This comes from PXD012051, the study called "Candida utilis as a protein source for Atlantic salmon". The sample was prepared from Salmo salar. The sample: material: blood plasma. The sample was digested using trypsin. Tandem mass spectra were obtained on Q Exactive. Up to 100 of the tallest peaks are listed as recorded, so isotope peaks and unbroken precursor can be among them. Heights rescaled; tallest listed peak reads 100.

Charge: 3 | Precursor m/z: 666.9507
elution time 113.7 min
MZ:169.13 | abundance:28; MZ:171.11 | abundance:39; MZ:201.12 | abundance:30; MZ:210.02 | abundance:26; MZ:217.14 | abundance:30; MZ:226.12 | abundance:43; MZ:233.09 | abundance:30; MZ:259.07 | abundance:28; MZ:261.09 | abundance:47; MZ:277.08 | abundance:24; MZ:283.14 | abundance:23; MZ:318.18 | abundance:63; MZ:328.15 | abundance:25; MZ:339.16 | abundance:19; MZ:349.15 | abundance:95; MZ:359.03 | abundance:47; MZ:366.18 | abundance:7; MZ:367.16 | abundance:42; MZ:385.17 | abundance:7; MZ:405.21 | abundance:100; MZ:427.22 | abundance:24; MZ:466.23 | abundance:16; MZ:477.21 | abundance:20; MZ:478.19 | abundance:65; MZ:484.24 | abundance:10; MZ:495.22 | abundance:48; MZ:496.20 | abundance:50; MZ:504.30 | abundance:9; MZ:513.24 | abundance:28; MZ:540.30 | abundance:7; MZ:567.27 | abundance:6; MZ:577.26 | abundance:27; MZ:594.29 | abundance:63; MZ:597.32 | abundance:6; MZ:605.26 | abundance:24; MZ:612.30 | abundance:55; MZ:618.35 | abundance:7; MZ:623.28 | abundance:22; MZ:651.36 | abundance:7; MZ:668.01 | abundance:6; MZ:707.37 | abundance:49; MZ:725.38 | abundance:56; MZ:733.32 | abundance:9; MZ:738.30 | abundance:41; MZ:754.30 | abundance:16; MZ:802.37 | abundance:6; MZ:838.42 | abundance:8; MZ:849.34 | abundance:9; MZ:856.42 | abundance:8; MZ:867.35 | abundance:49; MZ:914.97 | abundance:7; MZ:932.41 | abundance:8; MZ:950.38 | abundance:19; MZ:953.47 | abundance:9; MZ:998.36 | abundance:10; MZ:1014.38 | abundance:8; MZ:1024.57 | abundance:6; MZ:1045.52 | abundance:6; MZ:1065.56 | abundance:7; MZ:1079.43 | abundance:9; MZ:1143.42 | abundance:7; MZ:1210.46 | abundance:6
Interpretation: QGPTEVLMEM(ox)EDW(diox)SGNK
P(correct): 0.90
Modifications: oxidation on M10 and dioxidation on W13 | Formula: C82H127N21O33S2 | Theoretical neutral mass: 1997.8347 Da | Precursor error: -2.2 ppm | Cleavages seen: 11 of 16 | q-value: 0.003 | Measured neutral mass: 1997.830 Da | Stretches of unproven order: Q1-P3, T4-E5, G15-K17
Annotation: 233.09 is int. ME-CO; 259.07 is int. EM(ox)-H2O; 261.09 is int. ME; 277.08 is int. EM(ox); 283.14 is b3; 318.18 is y3; 328.15 is int. PTE; 366.18 is b4-H2O; 367.16 is b4-NH3; 385.17 is int. GPTE; 405.21 is y4; 427.22 is int. PTEV; 495.22 is b5-H2O; 496.20 is b5-NH3; 513.24 is b5; 540.30 is int. PTEVL; 594.29 is b6-H2O; 605.26 is y5-H2O; 612.30 is b6; 623.28 is y5; 707.37 is b7-H2O; 725.38 is b7; 738.30 is y6; 838.42 is b8-H2O; 849.34 is y7-H2O; 856.42 is b8; 867.35 is y7; 1014.38 is y8; 1079.43 is y9-CH4SO; 1143.42 is y9; 1210.46 is y10-CH4SO